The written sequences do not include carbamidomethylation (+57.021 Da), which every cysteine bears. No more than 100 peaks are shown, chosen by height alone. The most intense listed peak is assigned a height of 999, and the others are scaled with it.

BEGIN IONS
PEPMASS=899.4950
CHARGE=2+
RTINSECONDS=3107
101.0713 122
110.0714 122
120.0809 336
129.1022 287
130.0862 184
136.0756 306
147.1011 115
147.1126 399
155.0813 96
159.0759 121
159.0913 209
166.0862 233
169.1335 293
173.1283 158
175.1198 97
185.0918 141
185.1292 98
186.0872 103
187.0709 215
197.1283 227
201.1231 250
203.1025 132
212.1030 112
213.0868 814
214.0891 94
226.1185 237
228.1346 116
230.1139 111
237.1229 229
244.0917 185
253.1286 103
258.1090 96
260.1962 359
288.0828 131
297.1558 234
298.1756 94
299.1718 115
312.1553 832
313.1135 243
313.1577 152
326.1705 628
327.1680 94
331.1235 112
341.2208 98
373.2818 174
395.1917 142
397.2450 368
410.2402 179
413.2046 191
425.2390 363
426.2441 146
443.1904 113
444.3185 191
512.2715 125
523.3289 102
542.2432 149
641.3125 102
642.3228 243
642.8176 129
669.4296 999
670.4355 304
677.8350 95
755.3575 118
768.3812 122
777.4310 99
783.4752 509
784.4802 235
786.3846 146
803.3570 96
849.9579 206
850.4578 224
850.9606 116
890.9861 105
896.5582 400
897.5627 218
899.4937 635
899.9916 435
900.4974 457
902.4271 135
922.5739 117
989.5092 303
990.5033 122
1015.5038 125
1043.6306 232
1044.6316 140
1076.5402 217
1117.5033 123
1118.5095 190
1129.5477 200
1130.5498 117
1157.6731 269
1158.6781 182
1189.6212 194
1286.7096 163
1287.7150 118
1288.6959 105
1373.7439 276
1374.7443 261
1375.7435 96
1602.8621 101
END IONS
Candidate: VPDLSENFINPGAALLK - high
Calculated mass: 1796.9672 Da | Precursor error: +4.6 ppm | Intensity explained: 64% | Observed mass: 1796.975 Da | Order not shown by the fragments: P11-A13
Explained peaks: 120.0809 imm(F) | 129.1022 y1-H2O | 130.0862 y1-NH3 | 147.1126 y1 | 169.1335 a2 | 197.1283 b2 | 226.1185 int PGA | 260.1962 y2 | 297.1558 int PGAA | 312.1553 b3 | 313.1135 int SEN-H2O | 313.1577 b3 iso1 | 326.1705 int PDL | 331.1235 int SEN | 373.2818 y3 | 397.2450 a4 | 410.2402 int PGAAL | 413.2046 int PDLS | 425.2390 b4 | 426.2441 b4 iso1 | 444.3185 y4 | 512.2715 b5 | 542.2432 int PDLSE | 641.3125 b6 | 669.4296 y7 | 670.4355 y7 iso1 | 755.3575 b7 | 783.4752 y8 | 784.4802 y8 iso1 | 849.9579 y16 2+ | 850.4578 y16 2+ iso1 | 850.9606 y16 2+ iso2 | 890.9861 precursor-NH3 2+ | 896.5582 y9 | 897.5627 y9 iso1 | 899.4937 precursor 2+ | 899.9916 precursor 2+ iso1 | 900.4974 precursor 2+ iso2 | 902.4271 b8 | 1015.5038 b9 | 1043.6306 y10 | 1044.6316 y10 iso1 | 1129.5477 b10 | 1130.5498 b10 iso1 | 1157.6731 y11 | 1158.6781 y11 iso1 | 1286.7096 y12 | 1287.7150 y12 iso1 | 1373.7439 y13 | 1374.7443 y13 iso1 | 1375.7435 y13 iso2

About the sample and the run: Sample species: Arabidopsis thaliana. Experimental condition: material: anthers; time: flower stage 12-15; genotype: QQS overexpression (35S:QQS-Flag); extract: anti-FLAG immunoprecipitation. Digestion of the proteins employed trypsin. Spectra were recorded on LTQ using HCD fragmentation.